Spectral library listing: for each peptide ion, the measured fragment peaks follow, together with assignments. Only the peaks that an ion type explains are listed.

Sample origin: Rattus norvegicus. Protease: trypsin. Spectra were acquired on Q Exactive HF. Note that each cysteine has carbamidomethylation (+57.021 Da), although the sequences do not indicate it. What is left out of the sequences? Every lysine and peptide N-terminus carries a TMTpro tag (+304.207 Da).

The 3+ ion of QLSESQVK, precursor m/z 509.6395
183.113 [9] [LS-H2O internal]
189.087 [3] [SE-CO internal]
198.087 [4] [SQ-H2O internal]
199.071 [15] [SE-H2O internal]
201.123 [1] [LS internal]
216.098 [14] [SQ internal]
217.082 [7] [SE internal]
226.164 [1] [y1++]
275.698 [1] [y2++]
286.104 [6] [SES-H2O internal]
304.114 [1] [SES internal]
305.215 [7] [tag ion]
405.278 [4] [a1]
433.273 [58] [b1]
451.320 [100] [y1]
518.362 [6] [a2]
529.330 [2] [b2-NH3]
546.357 [49] [b2]
550.389 [56] [y2]
605.394 [4] [a3]
615.379 [35] [b3-H2O]
633.389 [41] [b3]
660.438 [7] [y3-H2O]
661.421 [13] [y3-NH3]
678.448 [6] [y3]
734.437 [9] [a4]
744.421 [11] [b4-H2O]
748.453 [4] [y4-NH3]
762.432 [38] [b4]
765.479 [6] [y4]
821.469 [2] [a5]
831.453 [16] [b5-H2O]
849.464 [14] [b5]
949.528 [3] [a6]
959.512 [5] [b6-H2O]
977.523 [11] [b6]
Reliability: 99%

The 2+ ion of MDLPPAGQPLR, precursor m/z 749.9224
112.087 [1] [immonium R-NH3]
158.092 [2] [y1-NH3]
175.119 [10] [y1]
271.174 [2] [y2-NH3]
305.215 [9] [tag ion]
368.230 [5] [y3-NH3]
385.257 [4] [y3]
408.260 [2] [a1]
436.255 [4] [b1]
451.231 [5] [PPAGQ internal]
551.283 [25] [b2]
564.317 [1] [PAGQPL internal]
570.337 [2] [y5]
636.371 [3] [a3]
664.367 [18] [b3]
738.427 [5] [y7]
761.418 [3] [b4]
818.452 [10] [y8-NH3]
835.479 [33] [y8]
901.509 [2] [a6]
929.510 [1] [b6]
931.538 [2] [y9-NH3]
948.563 [58] [y9]
986.531 [2] [b7]
1045.571 [2] [y10-H2O]
1063.591 [8] [y10]
1114.591 [4] [b8]
1194.627 [2] [b9-NH3]
1498.838 [100] [parent]
Reliability: 99%